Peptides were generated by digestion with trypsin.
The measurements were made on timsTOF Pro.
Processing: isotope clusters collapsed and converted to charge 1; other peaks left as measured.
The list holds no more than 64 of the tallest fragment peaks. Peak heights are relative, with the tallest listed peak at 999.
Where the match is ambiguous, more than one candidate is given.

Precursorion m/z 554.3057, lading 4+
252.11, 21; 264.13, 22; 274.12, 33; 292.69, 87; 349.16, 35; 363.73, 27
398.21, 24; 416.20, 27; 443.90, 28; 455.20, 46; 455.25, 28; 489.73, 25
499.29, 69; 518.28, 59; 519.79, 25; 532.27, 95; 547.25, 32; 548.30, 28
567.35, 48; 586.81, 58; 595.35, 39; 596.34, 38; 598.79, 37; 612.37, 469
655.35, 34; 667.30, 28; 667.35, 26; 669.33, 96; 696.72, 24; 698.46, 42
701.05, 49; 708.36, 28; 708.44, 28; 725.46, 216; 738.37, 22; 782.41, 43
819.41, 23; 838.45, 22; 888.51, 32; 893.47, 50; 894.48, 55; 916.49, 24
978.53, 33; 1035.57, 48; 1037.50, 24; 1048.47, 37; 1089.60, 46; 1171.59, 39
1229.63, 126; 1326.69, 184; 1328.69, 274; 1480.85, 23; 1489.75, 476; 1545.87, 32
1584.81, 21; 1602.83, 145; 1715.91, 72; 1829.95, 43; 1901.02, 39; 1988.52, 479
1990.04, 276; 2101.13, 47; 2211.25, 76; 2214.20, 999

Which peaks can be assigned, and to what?
* 2214.20 = p
* 1489.75 = y14
* 612.37 = b5
* 725.46 = b6
* 1326.69 = y13
* 1602.83 = y15
* 1229.63 = y12
* 669.33 = y6
* 532.27 = y5
* 1715.91 = y16
* 499.29 = b4
* 518.28 = y10 2+
* 586.81 = y11 2+
* 701.05 = y19 3+
* 1035.57 = y10
* 2101.13 = y19
* 455.20 = YPGH internal
* 782.41 = y7
* 1829.95 = y17
* 595.35 = b5-NH3
* 1901.02 = y18
* 349.16 = PGHG internal
* 978.53 = y9
* 888.51 = b7
* 1545.87 = b14
* 708.44 = b6-NH3
* 1584.81 = y15-H2O
* 252.11 = HN internal

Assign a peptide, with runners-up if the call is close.
1) IK[Lactyl]ANIIYPGHGPVIHNAEAK | probable, 90%

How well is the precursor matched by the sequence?
m/z calculated: 554.3062. Resulting error: -0.9 ppm.

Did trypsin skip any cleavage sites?
None present.

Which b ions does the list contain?
b4, b5, b6, b7 and b14.

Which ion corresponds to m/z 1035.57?
The peak at m/z 1035.57 is assigned to y10, which represents the last 10 residues (GPVIHNAEAK), charge 1+.